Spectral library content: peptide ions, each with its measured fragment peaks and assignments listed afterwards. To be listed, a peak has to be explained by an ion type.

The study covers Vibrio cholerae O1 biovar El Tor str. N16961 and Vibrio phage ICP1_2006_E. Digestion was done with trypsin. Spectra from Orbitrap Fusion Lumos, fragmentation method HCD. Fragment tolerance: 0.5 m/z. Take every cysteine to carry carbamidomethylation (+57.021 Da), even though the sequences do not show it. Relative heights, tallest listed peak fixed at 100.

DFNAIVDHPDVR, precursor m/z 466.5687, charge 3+
120.06	48	imm. F
157.12	12	y1-H2O
158.06	22	y1-NH3
175.13	34	y1
235.11	90	a2
245.05	4	b2-H2O
257.10	5	y2-NH3
263.07	6	b2
274.13	100	y2
312.20	12	y5²⁺
369.65	4	y6²⁺
372.08	4	y3-NH3
377.01	3	b3
389.16	7	y3
419.27	5	y7²⁺
469.12	7	y4-NH3
470.15	2	y4-NH3 13C
486.16	32	y4
487.11	7	y4 13C
605.21	3	y5-H2O
606.20	4	y5-NH3
623.24	46	y5
624.19	13	y5 13C
738.24	13	y6
739.22	4	y6 13C
837.29	13	y7
838.27	6	y7 13C
950.33	3	y8
951.38	2	y8 13C
Confidence in the match: 99%

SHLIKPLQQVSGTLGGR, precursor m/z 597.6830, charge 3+
158.04	8	y1-NH3
197.05	22	a2
225.07	100	b2
232.06	8	y2
289.08	8	y3
338.10	54	b3
402.23	13	y4
450.12	7	b8-H2O²⁺
451.11	28	b4
452.19	8	b4 13C
503.27	7	y5
560.16	20	y6
606.71	9	y12²⁺
647.20	77	y7
648.19	18	y7 13C
670.74	6	y13²⁺
746.28	31	y8
747.19	7	y8 13C
874.37	23	y9
875.39	8	y9 13C
985.40	9	y10-NH3
1002.30	14	y10
1003.36	7	y10 13C
1195.49	13	y12-NH3
1212.51	28	y12
1213.43	11	y12 13C
Confidence in the match: 99%

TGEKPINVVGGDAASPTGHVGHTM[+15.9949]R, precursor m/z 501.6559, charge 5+
159.07	50	b2
175.08	29	y1
288.04	21	b3
423.27	32	y3
522.79	83	y16³⁺
617.17	51	y5
618.12	22	y5 13C
626.24	26	b6
716.26	34	y6
717.23	15	y6 13C
740.24	100	b7
741.22	41	b7 13C
839.41	66	b8
840.34	27	b8 13C
Confidence in the match: 98%

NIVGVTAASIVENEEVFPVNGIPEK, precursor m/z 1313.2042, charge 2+
147.01	6	y1
200.07	56	a2
228.16	47	b2
258.12	15	y2-H2O
276.03	11	y2
299.12	6	a3
310.05	6	b3-NH3
327.16	22	b3
355.14	9	y3-H2O
356.12	12	a4 or y3-NH3
367.15	6	b4-NH3
373.13	100	y3
374.09	11	y3 13C
384.16	37	b4
385.19	7	b4 13C
468.18	6	y4-H2O
469.16	9	y4-NH3
525.28	7	y5-H2O
543.10	8	y5
566.17	13	b6-H2O
584.14	15	b6
637.17	12	b7-H2O
655.26	16	b7
657.21	13	y6
708.24	8	b8-H2O
726.28	17	b8
853.36	64	y8
854.34	26	y8 13C
909.33	8	b10-NH3
983.36	7	y9-NH3
1000.37	27	y9
1001.45	13	y9 13C
1099.45	12	y10
Confidence in the match: 99%

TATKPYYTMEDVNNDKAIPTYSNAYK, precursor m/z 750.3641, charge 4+
145.04	72	a2
147.11	20	y1
173.08	53	b2
274.07	28	b3
310.05	45	y2
381.02	27	y3
385.12	16	b4-NH3
402.06	15	b4
472.22	41	y8²⁺
478.10	15	y4-NH3
495.12	28	y4
499.18	16	b5
634.22	25	a6
651.20	38	b11²⁺
662.19	21	b6
745.16	33	y6
846.27	16	y7
926.31	38	b8
927.30	26	b8 13C
943.33	100	y8
1127.59	18	b20²⁺ or y10
Confidence in the match: 99%